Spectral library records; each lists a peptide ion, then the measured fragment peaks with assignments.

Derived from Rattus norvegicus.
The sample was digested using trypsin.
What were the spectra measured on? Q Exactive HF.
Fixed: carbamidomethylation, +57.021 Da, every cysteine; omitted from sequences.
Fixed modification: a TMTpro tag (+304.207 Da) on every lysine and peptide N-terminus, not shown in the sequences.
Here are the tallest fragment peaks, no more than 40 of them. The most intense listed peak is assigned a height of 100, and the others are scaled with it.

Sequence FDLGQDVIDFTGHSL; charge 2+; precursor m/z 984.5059
110.071 100 immonium H
120.081 24 immonium F
167.093 13 int. GH-CO
195.088 16 int. GH
261.145 13
305.215 14 intact tag
338.182 13 y3-H2O
356.193 21 y3
413.215 12 y4
451.320 22
452.283 14 b1
567.310 38 b2
661.330 13 y6
680.394 29 b3
737.416 17 b4
741.422 13
776.358 14 y7
835.523 21
855.464 26
865.475 21 b5
976.004 15
980.501 100 b6
1035.506 20
1079.570 61 b7
1083.576 41
1133.654 12
1150.537 14
1182.644 16
1192.655 29 b8
1307.682 51 b9
1454.749 13 b10
1471.734 12
1584.818 36 a12
1612.818 16 b12
1721.881 13
1752.909 13
1810.864 13
1851.977 17
1968.001 25 prec
1968.167 14
Probability: 99%

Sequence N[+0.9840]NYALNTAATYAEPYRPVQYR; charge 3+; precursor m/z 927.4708
138.055 9
168.065 3
175.119 5 y1
204.086 5
323.225 3
420.241 3 b1
644.331 3
662.361 5 y5
697.346 4 b3
757.416 4
768.384 8 b4
881.468 6 b5
995.511 3 b6
1042.527 3 y18++
1061.552 9 y8-NH3
1078.582 11 y8
1096.558 3 b7
1149.583 2 b8-H2O
1190.594 3 y9-NH3
1261.632 3 y10-NH3
1424.694 3 y11-NH3
1525.742 3 y12-NH3
1596.778 3 y13-NH3
1899.931 3 y16
2013.017 3 y17
2247.117 4 y19
2344.140 3 y20-NH3
2361.159 25 y20
2548.221 4
2551.230 2
2575.231 2
2578.247 5
2602.234 10
2605.246 15
2620.258 57
2623.268 59
2649.256 10
2736.367 3
2763.376 8
2780.391 100 prec
Probability: 98%